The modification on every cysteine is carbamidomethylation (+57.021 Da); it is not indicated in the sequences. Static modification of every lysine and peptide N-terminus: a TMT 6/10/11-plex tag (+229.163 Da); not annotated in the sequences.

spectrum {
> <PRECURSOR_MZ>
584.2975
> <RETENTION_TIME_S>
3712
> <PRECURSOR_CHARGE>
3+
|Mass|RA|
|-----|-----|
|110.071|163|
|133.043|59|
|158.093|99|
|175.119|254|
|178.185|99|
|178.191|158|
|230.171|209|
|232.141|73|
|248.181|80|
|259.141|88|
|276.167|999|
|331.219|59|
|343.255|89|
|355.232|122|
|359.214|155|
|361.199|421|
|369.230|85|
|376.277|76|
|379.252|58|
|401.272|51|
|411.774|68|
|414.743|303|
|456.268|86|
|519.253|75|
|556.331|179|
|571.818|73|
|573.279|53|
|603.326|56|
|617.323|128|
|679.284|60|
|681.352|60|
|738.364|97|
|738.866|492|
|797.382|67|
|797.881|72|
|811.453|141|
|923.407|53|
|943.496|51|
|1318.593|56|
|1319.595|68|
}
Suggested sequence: IVRDDMLCAGN(deam)TR (prob. 99%)
Modifications: deamidation on N11
Precursor error: +0.1 ppm
Bonds covered: 6 of 12
Measured neutral mass: 1749.871 Da
Residues the ladder does not order: V2-D5, M6-L7, A9-N11
Annotated peaks: 175.119 = y1, 276.167 = y2, 519.253 = y5, 679.284 = y6, 923.407 = y8, 343.255 = b1, 414.743 = b5++, 738.364 = b11++, 158.093 = y1-NH3, 259.141 = y2-NH3, 811.453 = b5-NH3, 133.043 = imm C(cam), 230.171 = whole tag

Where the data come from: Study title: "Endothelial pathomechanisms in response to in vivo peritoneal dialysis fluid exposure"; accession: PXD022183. Material from Homo sapiens was analysed. The study examines how exposure to conventional glucose-based peritoneal dialysis fluid changes the proteome of peritoneal vascular endothelium. Omental arterioles were micro-dissected from biopsies of children on peritoneal dialysis and of age-matched controls with normal renal function, then compared by TMT multiplexed proteomics; a parallel in vitro endothelial cell model tested dialysis fluid with and without alanyl-glutamine. The digest was prepared with trypsin. Instrument = Q Exactive; fragmentation = HCD.